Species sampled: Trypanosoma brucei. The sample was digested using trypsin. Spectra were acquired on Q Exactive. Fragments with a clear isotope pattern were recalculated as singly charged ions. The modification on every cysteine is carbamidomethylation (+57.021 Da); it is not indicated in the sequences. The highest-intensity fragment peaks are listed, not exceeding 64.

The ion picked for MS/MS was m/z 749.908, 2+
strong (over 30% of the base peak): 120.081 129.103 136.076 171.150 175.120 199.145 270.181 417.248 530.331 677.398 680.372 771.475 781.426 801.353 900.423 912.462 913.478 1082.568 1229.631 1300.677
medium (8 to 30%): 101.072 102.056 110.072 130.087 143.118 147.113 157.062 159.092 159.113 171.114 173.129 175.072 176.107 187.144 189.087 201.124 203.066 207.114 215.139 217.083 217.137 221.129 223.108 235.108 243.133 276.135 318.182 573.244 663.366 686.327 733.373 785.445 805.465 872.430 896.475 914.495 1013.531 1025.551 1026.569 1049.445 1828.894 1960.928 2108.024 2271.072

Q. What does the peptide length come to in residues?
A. Residues: 14.

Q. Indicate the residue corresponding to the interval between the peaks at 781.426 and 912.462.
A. The gap is 131.036, which matches methionine (M), residue mass 131.040.

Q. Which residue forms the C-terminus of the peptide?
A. R = arginine.

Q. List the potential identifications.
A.
- VVAFGLMTGSTFIR - 99%

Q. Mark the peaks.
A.
ion	m/z
imm(F)	120.08
a2	171.15
y1	175.12
b2	199.15
b3	270.18
int. AFG	276.14
int. VAF	318.18
b4	417.25
y6	680.37
y7	781.43
y8	912.46
y9	1025.55
y10	1082.57
y11	1229.63
y12	1300.68

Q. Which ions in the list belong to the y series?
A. y1, y6, y7, y8, y9, y10, y11 and y12.

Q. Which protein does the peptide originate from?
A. adenylate cyclase (Tb427.BES153.6, B3GVK5), residues 159 to 172; number of other genes with the same peptide: 6.